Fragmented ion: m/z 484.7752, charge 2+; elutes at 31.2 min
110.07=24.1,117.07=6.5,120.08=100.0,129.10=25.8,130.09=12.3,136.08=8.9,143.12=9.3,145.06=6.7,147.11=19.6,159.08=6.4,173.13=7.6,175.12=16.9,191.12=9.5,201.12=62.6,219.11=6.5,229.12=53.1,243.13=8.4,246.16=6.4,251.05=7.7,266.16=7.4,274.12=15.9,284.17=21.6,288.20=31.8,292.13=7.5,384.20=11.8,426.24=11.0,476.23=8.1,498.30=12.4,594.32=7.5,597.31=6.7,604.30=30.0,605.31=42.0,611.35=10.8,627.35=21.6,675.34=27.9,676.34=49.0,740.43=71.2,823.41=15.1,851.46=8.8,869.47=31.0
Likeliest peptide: VELETLHK
Certainty: 0.99
Chemical formula: C43H73N11O14
Calculated monoisotopic mass: 967.5338 Da
Error: +2.1 ppm
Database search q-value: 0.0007
Protein's organism: Rattus norvegicus
Neutral mass: 967.536 Da
Fragment matches: 110.07 [immonium H]; 129.10 [y1-H2O]; 130.09 [y1-NH3]; 147.11 [y1]; 201.12 [a2]; 229.12 [b2]; 243.13 [int EL]; 266.16 [y2-H2O]; 284.17 [y2]; 426.24 [y7-H2O²⁺]; 498.30 [y4]; 627.35 [y5]; 740.43 [y6]; 851.46 [y7-H2O]; 869.47 [y7]

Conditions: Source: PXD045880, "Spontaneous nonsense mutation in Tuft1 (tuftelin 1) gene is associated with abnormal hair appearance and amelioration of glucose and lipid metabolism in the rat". The material is from Rattus norvegicus. Recorded for this sample: strain: BXH6 recombinant inbred; material: liver; genotype: Tuft1 nonsense mutant. Protein digestion was performed with trypsin. Peptides were fragmented with HCD and the spectra were recorded on Orbitrap Exploris 480.